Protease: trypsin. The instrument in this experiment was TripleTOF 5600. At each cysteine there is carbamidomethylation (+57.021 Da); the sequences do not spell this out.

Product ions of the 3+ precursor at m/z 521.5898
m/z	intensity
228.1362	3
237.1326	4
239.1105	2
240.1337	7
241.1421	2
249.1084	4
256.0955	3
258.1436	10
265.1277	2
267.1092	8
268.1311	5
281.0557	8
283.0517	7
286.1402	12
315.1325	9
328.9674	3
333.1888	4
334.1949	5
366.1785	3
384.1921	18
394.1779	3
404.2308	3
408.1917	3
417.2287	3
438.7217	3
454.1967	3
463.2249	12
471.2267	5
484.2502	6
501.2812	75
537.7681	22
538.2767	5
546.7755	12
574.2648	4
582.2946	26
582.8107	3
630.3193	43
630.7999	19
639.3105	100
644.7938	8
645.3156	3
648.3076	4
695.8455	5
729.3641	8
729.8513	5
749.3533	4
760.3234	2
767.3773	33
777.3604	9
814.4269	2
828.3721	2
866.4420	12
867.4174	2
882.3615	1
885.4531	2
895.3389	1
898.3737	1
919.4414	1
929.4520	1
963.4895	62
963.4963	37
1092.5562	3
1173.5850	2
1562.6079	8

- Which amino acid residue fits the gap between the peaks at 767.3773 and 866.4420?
  For a gap of 99.0647, the match is valine (V), with residue mass 99.0684.

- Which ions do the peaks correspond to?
  y3 +TGR at 333.1888 | y4 +A at 404.2308 | y5 +P at 501.2812 | y6 +E at 630.3193 | y7 +H at 767.3773 | y7^2 at 384.1921 | y8 +V at 866.4420 | y9 +P at 963.4963 | y10 +E at 1092.5562 | y10^2 at 546.7755 | y11^2 +A at 582.2946 | y12^2 +N at 639.3105 | y13^2 +I at 695.8455 | b3 +DGI at 286.1402 | b5 +NA at 471.2267 | y5-NH3 at 484.2502 | y10-H2O^2 at 537.7681 | y12-NH3^2 at 630.7999 | b3-H2O at 268.1311 | b5-NH3 at 454.1967 | a3 at 258.1436 | IN internal at 228.1362 | VH internal at 237.1326 | HE internal at 267.1092 | NAE internal at 315.1325 | VHE internal at 366.1785

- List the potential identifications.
  1) DGINAEPVHEPATGR (high, 99%)